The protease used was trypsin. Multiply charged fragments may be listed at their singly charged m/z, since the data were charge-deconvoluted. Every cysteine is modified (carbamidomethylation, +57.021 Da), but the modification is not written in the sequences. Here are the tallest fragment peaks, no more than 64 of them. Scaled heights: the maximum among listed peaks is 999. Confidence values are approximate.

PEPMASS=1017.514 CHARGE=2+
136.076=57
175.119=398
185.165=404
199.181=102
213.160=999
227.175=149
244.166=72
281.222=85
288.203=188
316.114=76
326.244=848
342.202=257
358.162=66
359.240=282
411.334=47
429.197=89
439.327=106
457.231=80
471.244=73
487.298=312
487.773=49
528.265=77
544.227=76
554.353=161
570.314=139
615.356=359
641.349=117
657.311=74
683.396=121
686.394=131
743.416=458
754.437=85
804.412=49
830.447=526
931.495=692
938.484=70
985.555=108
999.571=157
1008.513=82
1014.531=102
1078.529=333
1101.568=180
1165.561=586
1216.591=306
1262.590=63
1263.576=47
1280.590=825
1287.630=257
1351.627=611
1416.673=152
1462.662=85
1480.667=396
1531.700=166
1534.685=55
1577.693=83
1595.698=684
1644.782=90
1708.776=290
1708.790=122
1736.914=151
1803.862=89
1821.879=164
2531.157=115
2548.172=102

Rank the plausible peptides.
VIILDEADSM(ox)TSGAQQALR 99%

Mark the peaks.
m/z 213.160: b2+
m/z 326.244: b3+
m/z 1280.590: y12+
m/z 931.495: y9+
m/z 1595.698: y15+
m/z 1351.627: y13+
m/z 1165.561: y11+
m/z 830.447: y8+
m/z 743.416: y7+
m/z 185.165: a2+
m/z 175.119: y1+
m/z 1480.667: y14+
m/z 615.356: y5+
m/z 1078.529: y10+
m/z 487.298: y4+
m/z 1216.591: y12-CH4SO+
m/z 1708.776: y16+
m/z 359.240: y3+
m/z 342.202: internal-ILD
m/z 1287.630: y13-CH4SO+
m/z 288.203: y2+
m/z 1101.568: y11-CH4SO+
m/z 1531.700: y15-CH4SO+
m/z 1821.879: y17+
m/z 554.353: b5+
m/z 1416.673: y14-CH4SO+
m/z 227.175: internal-II
m/z 686.394: y6+
m/z 683.396: b6+
m/z 439.327: b4+
m/z 1014.531: y10-CH4SO+
m/z 199.181: internal-II-CO
m/z 1644.782: y16-CH4SO+
m/z 429.197: internal-LDEA
m/z 1803.862: y17-H2O+
m/z 754.437: b7+
m/z 1462.662: y14-H2O+
m/z 1577.693: y15-H2O+
m/z 1008.513: parent-H2O++
m/z 316.114: internal-DEA
m/z 471.244: internal-ILDE
m/z 938.484: b9-H2O+
m/z 358.162: internal-LDE
m/z 1262.590: y12-H2O+
m/z 411.334: a4+